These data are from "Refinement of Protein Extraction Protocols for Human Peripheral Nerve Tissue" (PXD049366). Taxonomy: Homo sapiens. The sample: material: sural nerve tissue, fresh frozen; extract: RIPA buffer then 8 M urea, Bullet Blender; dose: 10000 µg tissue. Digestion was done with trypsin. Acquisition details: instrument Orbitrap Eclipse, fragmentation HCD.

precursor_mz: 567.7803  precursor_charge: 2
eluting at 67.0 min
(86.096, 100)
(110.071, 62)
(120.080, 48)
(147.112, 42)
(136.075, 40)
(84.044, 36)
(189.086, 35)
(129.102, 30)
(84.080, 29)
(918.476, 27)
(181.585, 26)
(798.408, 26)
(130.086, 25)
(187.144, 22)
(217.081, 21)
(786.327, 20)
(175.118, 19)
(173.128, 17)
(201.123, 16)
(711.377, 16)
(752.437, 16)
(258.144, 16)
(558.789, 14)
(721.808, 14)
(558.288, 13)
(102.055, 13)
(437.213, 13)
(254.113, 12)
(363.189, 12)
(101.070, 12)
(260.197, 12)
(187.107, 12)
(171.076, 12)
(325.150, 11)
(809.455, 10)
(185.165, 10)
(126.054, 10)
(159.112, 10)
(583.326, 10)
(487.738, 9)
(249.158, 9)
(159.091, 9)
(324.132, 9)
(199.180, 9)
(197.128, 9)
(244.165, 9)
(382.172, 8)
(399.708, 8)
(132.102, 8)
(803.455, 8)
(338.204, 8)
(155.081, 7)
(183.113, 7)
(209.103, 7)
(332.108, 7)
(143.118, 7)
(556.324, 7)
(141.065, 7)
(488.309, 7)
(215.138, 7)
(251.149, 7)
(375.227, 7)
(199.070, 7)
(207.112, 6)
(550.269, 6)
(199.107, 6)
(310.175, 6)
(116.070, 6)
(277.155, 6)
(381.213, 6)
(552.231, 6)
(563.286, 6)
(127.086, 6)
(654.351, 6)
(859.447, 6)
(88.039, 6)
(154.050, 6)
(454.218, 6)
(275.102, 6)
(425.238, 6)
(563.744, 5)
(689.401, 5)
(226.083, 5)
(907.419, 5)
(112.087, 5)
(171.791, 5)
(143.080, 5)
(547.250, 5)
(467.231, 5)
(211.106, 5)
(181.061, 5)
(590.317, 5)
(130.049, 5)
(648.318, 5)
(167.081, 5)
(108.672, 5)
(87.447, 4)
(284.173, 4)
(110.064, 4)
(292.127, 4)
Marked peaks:
y1+ +K	147.112
y2+ +L	260.197
y3+ +D	375.227
y4+ +L	488.309
y7+ +DTV	803.455
y8+ +D	918.476
b2+ +SE	217.081
b3+ +D	332.108
y1-H2O+	129.102
y1-NH3+	130.086
b2-H2O+	199.070
a2+	189.086
immonium E-H2O	84.044
immonium K-NH3	84.080
immonium L/I	86.096
immonium D	88.039
immonium E	102.055
Peptide call: SEDDTVLDLK [99%]
Molecular formula: C47H79N11O21; Calculated monoisotopic mass: 1133.5452 Da; Mass error: +0.7 ppm; Share of listed intensity explained: 32%; Cleavages seen: 6 of 9; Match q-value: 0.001; Termini: one end was not made by the enzyme; Order not shown by the fragments: S1-E2, D4-V6